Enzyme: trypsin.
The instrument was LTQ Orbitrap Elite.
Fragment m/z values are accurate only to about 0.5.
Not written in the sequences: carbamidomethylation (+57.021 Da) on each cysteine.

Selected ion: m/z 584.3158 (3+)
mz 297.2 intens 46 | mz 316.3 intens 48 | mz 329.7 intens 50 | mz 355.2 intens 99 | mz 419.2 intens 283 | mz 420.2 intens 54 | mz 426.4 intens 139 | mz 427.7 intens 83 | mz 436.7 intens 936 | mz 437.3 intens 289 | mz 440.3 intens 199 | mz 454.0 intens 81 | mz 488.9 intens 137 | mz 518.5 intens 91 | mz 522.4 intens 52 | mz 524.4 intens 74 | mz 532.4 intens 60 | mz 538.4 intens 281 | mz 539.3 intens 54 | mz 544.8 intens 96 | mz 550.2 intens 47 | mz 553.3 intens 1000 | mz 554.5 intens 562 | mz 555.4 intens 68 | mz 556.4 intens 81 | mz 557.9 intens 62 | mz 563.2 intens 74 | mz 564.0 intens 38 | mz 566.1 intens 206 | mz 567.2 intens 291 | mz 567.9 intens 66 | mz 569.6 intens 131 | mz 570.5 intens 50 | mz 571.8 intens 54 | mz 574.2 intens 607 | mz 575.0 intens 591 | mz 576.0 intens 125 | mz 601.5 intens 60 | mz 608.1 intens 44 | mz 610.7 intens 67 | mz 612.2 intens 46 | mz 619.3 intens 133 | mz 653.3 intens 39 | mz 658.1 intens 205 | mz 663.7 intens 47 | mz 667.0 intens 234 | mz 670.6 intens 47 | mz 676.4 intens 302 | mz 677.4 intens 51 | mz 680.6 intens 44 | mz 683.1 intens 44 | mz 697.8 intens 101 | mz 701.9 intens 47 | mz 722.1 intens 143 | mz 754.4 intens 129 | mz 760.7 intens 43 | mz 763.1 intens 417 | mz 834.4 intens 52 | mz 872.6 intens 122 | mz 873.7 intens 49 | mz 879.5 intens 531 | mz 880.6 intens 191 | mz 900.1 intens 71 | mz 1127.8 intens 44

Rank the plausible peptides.
ILGMDHLVPVGSLPM[Oxidation]R
Confidence: very strong, 99%

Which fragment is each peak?
y8(2+) 436.7
b8 879.5
y14(2+) 763.1
y6 676.4
b11(2+) 567.2
y3 419.2
b10(2+) 538.4
b13(2+) 667.0
b13-H2O(2+) 658.1
b8(2+) 440.3
b8 isotope 880.6
b9(2+) 488.9
y5 619.3
y8 872.6
y4 532.4
y3 isotope 420.2
y6 isotope 677.4
y8 isotope 873.7

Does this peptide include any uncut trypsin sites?
None present.